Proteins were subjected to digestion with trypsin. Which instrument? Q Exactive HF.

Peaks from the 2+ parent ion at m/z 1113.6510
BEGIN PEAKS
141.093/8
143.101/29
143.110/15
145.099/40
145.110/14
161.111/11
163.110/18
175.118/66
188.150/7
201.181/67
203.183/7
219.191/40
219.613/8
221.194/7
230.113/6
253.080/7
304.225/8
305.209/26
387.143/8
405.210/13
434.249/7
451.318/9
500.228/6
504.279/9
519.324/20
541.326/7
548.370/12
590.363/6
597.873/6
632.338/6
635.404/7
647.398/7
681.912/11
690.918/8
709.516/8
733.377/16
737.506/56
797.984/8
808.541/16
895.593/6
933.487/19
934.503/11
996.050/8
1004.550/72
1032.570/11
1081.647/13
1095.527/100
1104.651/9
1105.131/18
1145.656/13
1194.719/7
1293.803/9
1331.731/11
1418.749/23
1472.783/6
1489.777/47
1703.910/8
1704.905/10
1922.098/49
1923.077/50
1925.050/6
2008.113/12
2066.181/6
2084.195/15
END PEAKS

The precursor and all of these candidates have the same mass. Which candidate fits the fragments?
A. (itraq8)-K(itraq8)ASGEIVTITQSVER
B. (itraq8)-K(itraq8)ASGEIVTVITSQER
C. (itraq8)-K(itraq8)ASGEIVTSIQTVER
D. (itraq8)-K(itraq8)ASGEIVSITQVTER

D, which is (itraq8)-K(itraq8)ASGEIVSITQVTER.

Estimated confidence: 0.99
Assignments: 175.118 (y1) | 737.506 (b1) | 1489.777 (y14) | 1418.749 (y13) | 933.487 (y8) | 1105.131 (precursor-17^2) | 733.377 (y6) | 808.541 (b2) | 405.210 (y3) | 1145.656 (y10) | 1081.647 (b5) | 1032.570 (y9) | 681.912 (b8-18^2) | 1331.731 (y12) | 1104.651 (precursor-18^2) | 1293.803 (b7) | 504.279 (y4) | 709.516 (a1) | 690.918 (b8^2) | 797.984 (b10^2) | 1194.719 (b6) | 647.398 (b7^2) | 1472.783 (y14-17) | 632.338 (y5) | 895.593 (b3)